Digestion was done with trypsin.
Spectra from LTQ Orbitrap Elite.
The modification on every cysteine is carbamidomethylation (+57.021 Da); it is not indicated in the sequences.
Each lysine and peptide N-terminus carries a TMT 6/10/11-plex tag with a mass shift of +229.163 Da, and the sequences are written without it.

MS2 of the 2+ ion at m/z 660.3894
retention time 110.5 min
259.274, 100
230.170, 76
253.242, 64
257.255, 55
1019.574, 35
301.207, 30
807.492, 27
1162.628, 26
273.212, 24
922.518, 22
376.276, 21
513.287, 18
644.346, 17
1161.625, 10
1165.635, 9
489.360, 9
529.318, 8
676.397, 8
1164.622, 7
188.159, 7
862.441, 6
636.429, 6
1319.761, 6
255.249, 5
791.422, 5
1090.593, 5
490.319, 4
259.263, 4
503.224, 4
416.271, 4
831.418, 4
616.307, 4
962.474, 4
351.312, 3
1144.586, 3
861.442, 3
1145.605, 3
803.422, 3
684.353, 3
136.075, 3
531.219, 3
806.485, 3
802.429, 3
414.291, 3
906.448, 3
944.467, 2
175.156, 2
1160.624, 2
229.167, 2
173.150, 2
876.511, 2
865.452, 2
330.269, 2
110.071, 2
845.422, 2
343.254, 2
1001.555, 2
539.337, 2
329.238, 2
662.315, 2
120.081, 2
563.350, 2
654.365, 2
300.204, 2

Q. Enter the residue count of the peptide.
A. Number of residues: 8.

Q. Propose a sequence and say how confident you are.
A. APN[Deamidated]GNFLK
Confidence: 0.99

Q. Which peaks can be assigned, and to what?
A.
- cleaved tag, 230.170
- y7, 1019.574
- b1, 301.207
- y5, 807.492
- a1, 273.212
- y6, 922.518
- y1, 376.276
- b3, 513.287
- y2, 489.360
- y3, 636.429
- b6, 831.418
- a6, 803.422
- b5, 684.353
- int. PN[Deamidated]GNF, 531.219
- F immonium, 120.081

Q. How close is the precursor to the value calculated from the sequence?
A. Theoretical m/z 660.3898; mass error -0.6 ppm.

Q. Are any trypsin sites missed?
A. Zero.

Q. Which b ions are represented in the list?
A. b1, b3, b5 and b6.